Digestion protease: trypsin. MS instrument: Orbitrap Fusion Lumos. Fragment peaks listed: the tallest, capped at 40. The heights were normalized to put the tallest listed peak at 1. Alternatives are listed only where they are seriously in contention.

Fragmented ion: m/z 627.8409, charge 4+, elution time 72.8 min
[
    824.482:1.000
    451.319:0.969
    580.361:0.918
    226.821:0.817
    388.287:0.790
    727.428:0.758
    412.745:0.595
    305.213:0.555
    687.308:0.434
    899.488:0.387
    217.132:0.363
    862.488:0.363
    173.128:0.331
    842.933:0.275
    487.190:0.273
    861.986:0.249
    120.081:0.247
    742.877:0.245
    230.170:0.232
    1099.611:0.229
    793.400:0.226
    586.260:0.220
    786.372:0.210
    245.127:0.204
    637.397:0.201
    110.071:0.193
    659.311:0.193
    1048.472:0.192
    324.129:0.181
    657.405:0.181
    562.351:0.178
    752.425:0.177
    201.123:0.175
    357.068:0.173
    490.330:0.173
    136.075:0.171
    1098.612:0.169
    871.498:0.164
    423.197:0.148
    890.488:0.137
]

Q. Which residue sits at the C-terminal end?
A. K, lysine.

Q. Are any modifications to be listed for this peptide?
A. Yes, it has a TMTpro tag on K12 and a TMTpro tag on K16.

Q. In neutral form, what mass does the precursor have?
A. Evaluating 4 × (m/z − 1.00728) gives 2507.334 Da.

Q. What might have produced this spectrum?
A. VTYGEHVFDFGK[TMTpro]PFEK[TMTpro] (confidence 99%)

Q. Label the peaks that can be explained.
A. 451.319 is y_1; 580.361 is y_2; 727.428 is y_3; 824.482 is y_4; 412.745 is y_4^2; 657.405 is y_6^2; 861.986 is y_9^2; 201.123 is b_2; 687.308 is b_6; 786.372 is b_7; 1048.472 is b_9; 842.933 is b_12^2; 562.351 is y_2-H2O; 173.128 is a_2; 659.311 is a_6; 217.132 is int. PF-CO; 245.127 is int. PF; 324.129 is int. GEH; 423.197 is int. GEHV; 487.190 is int. YGEH; 490.330 is int. GK[TMTpro]; 637.397 is int. FGK[TMTpro]; 752.425 is int. DFGK[TMTpro]; 110.071 is imm H; 120.081 is imm F; 136.075 is imm Y; 305.213 is whole tag; 862.488 is y_9^2 13C

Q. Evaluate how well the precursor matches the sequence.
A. Theoretical m/z 627.8409; mass error 0.0 ppm.

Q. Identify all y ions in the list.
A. y1, y2, y3, y4, y6 and y9.